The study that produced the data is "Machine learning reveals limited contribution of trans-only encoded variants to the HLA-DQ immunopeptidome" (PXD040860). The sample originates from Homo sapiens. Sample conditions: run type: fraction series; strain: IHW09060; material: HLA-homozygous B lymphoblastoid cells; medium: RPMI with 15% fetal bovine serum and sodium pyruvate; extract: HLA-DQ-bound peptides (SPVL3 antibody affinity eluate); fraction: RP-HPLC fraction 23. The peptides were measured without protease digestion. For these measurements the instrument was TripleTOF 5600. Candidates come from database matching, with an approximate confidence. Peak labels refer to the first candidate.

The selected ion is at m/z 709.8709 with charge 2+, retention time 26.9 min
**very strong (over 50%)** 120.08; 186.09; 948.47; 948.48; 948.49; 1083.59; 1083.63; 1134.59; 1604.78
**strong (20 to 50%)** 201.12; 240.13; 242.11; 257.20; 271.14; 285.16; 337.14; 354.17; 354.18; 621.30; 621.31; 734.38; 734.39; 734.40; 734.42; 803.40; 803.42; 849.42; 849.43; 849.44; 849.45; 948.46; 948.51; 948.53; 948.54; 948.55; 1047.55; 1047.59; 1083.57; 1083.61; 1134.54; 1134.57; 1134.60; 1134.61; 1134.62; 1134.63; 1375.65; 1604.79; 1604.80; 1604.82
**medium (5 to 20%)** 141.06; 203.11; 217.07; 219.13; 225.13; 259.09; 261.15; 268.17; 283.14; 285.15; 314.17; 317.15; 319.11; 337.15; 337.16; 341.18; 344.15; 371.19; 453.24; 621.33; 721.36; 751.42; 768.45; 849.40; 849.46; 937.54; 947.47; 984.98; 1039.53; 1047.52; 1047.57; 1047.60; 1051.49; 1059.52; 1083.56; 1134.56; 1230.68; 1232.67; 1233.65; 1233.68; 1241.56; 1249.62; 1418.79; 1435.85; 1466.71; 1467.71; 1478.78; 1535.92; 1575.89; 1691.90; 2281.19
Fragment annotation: y10 (1134.59) | b2 (186.09) | y8 (948.48) | y7 (849.42) | b3 (285.16) | y6 (734.39) | b4-H2O (354.18) | y9 (1047.55) | y5 (621.30) | b5-H2O (453.24) | y2 (261.15) | y11 (1233.65)
Leading candidate: ANVSVVDLTCRLE (0.99)
Mods: none | Monoisotopic mass: 1417.7235 Da | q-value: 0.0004 | Organism: Homo sapiens | Precursor neutral mass: 1417.727 Da